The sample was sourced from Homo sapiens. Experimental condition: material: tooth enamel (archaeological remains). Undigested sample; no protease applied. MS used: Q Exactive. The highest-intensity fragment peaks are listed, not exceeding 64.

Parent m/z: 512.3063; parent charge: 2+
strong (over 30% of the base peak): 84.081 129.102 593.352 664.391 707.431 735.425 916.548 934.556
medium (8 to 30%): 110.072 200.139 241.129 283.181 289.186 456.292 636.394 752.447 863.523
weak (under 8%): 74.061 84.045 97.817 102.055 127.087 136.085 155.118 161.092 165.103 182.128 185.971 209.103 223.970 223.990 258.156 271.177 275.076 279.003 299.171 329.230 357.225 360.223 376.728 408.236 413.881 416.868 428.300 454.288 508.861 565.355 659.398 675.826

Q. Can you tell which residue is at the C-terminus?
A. A (alanine).

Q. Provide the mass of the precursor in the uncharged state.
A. 1022.598 Da, found by subtracting 1.00728 from the m/z and multiplying the difference by 2.

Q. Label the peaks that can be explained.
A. 161.092 is y2 | 289.186 is y3 | 360.223 is y4 | 258.156 is b2 | 357.225 is b3 | 456.292 is b4 | 593.352 is b5 | 664.391 is b6 | 735.425 is b7 | 863.523 is b8 | 934.556 is b9 | 271.177 is y3-H2O | 241.129 is b2-NH3 | 916.548 is b9-H2O | 74.061 is a1 | 329.230 is a3 | 428.300 is a4 | 565.355 is a5 | 636.394 is a6 | 707.431 is a7 | 200.139 is int(AK) | 209.103 is int(HA) | 408.236 is int(HAAK) | 84.081 is Imm-K-NH3 | 110.072 is Imm-H

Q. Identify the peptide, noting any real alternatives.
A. TRVVHAAKAA [99%]

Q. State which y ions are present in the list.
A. y2, y3 and y4.

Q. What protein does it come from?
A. Alpha-2-HS-glycoprotein (AHSG, P02765), residues 158 to 167.